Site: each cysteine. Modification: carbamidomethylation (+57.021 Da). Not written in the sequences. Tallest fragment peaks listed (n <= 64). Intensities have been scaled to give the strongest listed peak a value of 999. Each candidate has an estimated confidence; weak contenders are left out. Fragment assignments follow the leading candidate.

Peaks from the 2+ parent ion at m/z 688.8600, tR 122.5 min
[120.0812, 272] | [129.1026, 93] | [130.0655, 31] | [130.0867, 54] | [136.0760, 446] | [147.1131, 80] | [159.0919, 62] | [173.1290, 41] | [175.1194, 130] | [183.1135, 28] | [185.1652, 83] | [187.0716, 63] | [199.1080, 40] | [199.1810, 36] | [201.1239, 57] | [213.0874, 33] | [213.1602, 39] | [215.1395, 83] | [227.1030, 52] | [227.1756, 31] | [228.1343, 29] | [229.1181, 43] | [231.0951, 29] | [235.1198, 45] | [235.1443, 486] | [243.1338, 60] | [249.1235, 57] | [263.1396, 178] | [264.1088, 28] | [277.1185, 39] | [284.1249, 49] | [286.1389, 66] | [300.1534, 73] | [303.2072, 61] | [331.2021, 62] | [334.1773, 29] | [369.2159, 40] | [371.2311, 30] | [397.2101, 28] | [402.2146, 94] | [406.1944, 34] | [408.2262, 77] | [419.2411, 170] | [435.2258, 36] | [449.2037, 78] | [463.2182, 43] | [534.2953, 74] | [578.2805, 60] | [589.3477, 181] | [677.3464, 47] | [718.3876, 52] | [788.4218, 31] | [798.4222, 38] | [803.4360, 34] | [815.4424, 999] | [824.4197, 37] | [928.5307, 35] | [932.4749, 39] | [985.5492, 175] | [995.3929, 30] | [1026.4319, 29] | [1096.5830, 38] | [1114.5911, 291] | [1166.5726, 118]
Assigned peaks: 175.1194 [y1 +R], 419.2411 [y3 +PF], 589.3477 [y5 +GI], 718.3876 [y6 +E], 815.4424 [y7 +P], 408.2262 [y7++], 928.5307 [y8 +L], 985.5492 [y9 +G], 1114.5911 [y10 +E], 263.1396 [b2 +YV], 449.2037 [b4 +EG], 402.2146 [y3-NH3], 798.4222 [y7-NH3], 1096.5830 [y10-H2O], 235.1443 [a2], 187.0716 [internal EG], 199.1080 [internal PE-CO], 201.1239 [internal VE-CO], 227.1030 [internal PE], 229.1181 [internal VE], 284.1249 [internal PEG], 286.1389 [internal VEG], 300.1534 [internal EGL], 397.2101 [internal EGLP], 120.0812 [immonium F], 136.0760 [immonium Y]
Candidate sequences:
1) YVEGLPEGIPFR (0.90)
Modifications: none; Molecular formula: C65H97N15O18; Calculated mass: 1375.7136 Da; Matched intensity: 70%; Cleavages seen: 8 of 11; Protein match: General transcription factor II-I (GTF2I, P78347); Observed mass: 1375.705 Da; Order not fixed by the main ion series: Y1-V2, G8-I9, P10-F11

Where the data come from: organism=Homo sapiens. Sample details: run type: fraction series; strain: HEK293; material: cells; dose: 250 µg peptide; fraction: 03. The fragmentation method was HCD.